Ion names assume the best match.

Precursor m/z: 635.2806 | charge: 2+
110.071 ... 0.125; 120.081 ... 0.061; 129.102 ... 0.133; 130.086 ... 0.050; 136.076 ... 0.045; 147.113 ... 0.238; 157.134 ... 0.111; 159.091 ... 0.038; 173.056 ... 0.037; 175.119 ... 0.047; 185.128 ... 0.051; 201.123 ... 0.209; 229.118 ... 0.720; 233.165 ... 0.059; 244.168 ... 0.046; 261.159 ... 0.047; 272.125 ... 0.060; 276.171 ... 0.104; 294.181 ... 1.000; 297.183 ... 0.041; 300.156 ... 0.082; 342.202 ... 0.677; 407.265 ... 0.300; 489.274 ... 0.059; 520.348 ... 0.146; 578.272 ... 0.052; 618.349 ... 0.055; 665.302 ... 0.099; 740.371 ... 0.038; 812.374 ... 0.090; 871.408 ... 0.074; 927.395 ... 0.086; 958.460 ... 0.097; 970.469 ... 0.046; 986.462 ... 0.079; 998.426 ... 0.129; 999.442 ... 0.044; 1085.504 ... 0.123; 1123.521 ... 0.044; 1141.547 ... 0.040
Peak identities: [(175.12, "y1"), (578.27, "y6"), (665.30, "y7"), (812.37, "y8"), (927.40, "y9"), (998.43, "y10"), (173.06, "b2"), (272.13, "b3"), (120.08, "imm. F")]
Likeliest peptide: DGVADFSGMTGGR
Confidence: fairly high, 90%
Competing matches: none found
Mods: none; Formula: C51H80N16O20S; Calculated mass: 1268.5456 Da; Mass error: +0.9 ppm; Backbone bonds with an ion: 7 of 12; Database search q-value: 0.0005; Observed mass: 1268.547 Da

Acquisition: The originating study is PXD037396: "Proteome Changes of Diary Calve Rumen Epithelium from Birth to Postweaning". The material is from Bos taurus. Experimental condition: strain: Holstein; material: rumen epithelium. Enzymatic digestion was performed using trypsin. Which instrument and fragmentation? Q Exactive HF and HCD.